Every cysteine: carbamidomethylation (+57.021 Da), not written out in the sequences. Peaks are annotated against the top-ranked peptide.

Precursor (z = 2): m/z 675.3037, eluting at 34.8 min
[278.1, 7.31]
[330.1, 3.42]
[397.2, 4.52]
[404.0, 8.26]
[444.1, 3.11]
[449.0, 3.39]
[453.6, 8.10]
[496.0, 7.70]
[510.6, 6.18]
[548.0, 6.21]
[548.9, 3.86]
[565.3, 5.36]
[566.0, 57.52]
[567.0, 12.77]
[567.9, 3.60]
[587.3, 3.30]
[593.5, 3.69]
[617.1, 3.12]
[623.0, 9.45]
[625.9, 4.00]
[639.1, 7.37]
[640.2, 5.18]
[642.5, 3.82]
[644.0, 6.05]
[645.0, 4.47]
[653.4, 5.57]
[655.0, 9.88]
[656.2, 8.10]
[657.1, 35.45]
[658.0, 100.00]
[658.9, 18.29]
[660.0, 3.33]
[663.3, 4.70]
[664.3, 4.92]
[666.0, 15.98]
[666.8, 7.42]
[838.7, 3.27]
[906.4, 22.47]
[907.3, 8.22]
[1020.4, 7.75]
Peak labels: 906.4 y9 | 453.6 y9^2 | 1020.4 y10 +N | 444.1 b4 | 623.0 y12-18^2 | 666.0 precursor-18^2 | 907.3 y9+i
Suggested sequence: SELNPM[Oxidation]QDASGGK (prob. 90%)
Monoisotopic mass: 1348.5929 Da
Precursor error: -0.0 ppm
Observed mass: 1348.593 Da
Residues whose order the peaks leave open: S1-L3, P5-K13

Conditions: enzyme=trypsin. Fragmentation was done with CID. MS2 resolution: low (0.5 m/z tolerance).